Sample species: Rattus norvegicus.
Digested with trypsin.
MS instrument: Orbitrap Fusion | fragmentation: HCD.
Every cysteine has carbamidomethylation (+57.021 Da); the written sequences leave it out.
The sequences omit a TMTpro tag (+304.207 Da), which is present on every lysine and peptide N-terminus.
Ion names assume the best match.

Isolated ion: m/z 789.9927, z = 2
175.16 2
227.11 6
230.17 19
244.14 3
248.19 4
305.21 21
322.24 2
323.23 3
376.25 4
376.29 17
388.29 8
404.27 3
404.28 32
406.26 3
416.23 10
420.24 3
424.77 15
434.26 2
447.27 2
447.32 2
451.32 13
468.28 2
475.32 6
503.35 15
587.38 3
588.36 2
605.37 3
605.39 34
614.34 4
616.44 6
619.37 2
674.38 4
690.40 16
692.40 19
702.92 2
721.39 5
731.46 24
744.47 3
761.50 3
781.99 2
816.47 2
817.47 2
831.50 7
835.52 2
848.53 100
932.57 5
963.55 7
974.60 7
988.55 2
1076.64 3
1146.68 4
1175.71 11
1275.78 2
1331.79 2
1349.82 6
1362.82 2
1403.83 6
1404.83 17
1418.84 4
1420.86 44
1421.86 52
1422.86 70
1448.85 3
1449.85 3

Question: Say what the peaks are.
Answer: 451.32: y(1), 605.39: y(3), 761.50: y(4), 848.53: y(5), 424.77: y(5)^2, 963.55: y(6), 1076.64: y(7), 1175.71: y(8), 588.36: y(8)^2, 404.28: b(1), 503.35: b(2), 616.44: b(3), 731.46: b(4), 974.60: b(6), 587.38: y(3)-18, 744.47: y(4)-17, 831.50: y(5)-17, 376.29: a(1), 244.14: internal-SR, 305.21: tag ion

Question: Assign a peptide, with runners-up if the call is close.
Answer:
1. VVLDSRPGK - 99%

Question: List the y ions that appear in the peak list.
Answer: y1, y3, y4, y5, y6, y7 and y8.

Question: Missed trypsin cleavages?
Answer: The peptide contains none.